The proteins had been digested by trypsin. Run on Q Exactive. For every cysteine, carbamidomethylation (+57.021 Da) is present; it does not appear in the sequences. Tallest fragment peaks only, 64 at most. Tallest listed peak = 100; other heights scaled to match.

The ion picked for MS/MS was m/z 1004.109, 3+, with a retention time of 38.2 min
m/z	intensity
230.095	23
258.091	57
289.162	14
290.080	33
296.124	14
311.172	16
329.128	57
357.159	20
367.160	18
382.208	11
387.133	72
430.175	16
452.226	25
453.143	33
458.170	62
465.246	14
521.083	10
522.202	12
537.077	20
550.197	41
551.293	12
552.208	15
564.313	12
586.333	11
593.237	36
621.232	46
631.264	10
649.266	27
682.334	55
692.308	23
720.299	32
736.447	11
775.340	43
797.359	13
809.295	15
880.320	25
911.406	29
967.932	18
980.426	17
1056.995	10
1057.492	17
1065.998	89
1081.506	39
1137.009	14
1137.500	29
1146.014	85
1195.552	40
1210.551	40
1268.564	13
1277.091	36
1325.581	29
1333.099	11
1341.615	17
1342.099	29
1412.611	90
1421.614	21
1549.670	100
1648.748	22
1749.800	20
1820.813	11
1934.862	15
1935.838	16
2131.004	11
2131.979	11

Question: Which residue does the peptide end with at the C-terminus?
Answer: Arginine (R).

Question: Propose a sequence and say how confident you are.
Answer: APCEYVCPVNATVHSDEGLNDMVYNR (firm, 99%)

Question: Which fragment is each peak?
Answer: 1549.670 = y13, 1412.611 = y12, 1065.998 = y19^2, 1146.014 = y20^2, 387.133 = int. PCE, 458.170 = b4, 258.091 = int. PC, 329.128 = b3, 682.334 = y5, 621.232 = b5, 775.340 = y13^2, 550.197 = int. PCEY, 1210.551 = y10, 1195.552 = y21^2, 1081.506 = y9, 593.237 = a5, 1277.091 = y22^2, 453.143 = int. CEY, 290.080 = int. CE, 720.299 = b6, 911.406 = y7, 1137.500 = y20-NH3^2, 1325.581 = y11, 649.266 = int. PCEYV, 452.226 = y3, 230.095 = int. PC-CO, 692.308 = a6, 1648.748 = y14, 1421.614 = y24^2, 357.159 = int. VCP, 1749.800 = y15, 967.932 = y17^2, 1341.615 = y23^2, 980.426 = y25^3, 1057.492 = y19-NH3^2, 430.175 = a4, 311.172 = int. PVN, 809.295 = int. PCEYVC, 1934.862 = y17, 289.162 = y2, 1137.009 = y20-H2O^2, 1268.564 = y22-NH3^2, 797.359 = y6, 551.293 = y4, 382.208 = int. PVNA, 1333.099 = y23-NH3^2, 2131.004 = y19, 1820.813 = y16, 1056.995 = y19-H2O^2